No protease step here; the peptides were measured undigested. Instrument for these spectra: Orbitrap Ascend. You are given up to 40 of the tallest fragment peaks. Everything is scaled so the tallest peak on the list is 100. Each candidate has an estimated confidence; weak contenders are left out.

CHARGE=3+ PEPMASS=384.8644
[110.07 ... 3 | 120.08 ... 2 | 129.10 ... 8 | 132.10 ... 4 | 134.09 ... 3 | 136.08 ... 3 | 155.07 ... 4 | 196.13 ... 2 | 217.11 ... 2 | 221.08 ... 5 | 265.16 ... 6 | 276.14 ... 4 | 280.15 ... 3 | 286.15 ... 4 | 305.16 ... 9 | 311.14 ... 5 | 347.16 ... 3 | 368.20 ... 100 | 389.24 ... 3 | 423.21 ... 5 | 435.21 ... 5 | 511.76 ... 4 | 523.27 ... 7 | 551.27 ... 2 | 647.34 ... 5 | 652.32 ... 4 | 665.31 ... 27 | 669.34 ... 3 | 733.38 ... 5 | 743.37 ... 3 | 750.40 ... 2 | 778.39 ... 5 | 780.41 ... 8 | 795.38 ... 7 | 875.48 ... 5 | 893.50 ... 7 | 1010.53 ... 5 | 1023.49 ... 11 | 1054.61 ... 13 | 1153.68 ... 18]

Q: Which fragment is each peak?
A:
y1+ +L 132.10
b2+ +RE 286.15
b3+ +H 423.21
b4+ +Q 551.27
b4++ 276.14
b5+ +N 665.31
b6+ +I 778.39
a6+ 750.40
H immonium 110.07

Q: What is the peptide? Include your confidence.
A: {"REHQNIQDL": 0.99}

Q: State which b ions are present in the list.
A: b2, b3, b4, b5 and b6.

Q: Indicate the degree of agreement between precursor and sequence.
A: That is an error of +2.6 ppm, since the calculated m/z is 384.8634.

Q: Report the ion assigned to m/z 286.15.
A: The ion at m/z 286.15 is b2+, corresponding to the first 2 residues (RE), charge 1+.